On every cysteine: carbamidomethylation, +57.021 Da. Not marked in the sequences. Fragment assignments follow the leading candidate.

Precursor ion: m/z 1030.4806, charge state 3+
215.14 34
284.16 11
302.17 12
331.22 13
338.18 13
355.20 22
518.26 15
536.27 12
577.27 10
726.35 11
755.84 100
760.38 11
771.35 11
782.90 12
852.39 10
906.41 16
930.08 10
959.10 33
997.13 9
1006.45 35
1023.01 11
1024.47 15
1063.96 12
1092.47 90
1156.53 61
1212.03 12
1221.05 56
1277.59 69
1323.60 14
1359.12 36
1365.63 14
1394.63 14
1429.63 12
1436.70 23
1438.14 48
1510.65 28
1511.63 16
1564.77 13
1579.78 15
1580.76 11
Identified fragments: none
Match: none found
Neutral mass: 3088.420 Da

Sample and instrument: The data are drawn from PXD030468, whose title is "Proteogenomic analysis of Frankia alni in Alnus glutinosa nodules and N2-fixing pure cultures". Pellets lysed in LDS buffer with bead-beating, short SDS-PAGE, single-band in-gel reduction, iodoacetamide alkylation and trypsin digestion. NanoLC C18 60 min gradient on a Q Exactive HF, Top20 data-dependent acquisition, spectral counting. Recorded for this sample: organism: Frankia alni; strain: ACN14a. The digest was prepared with trypsin. Spectrometer: Q Exactive HF.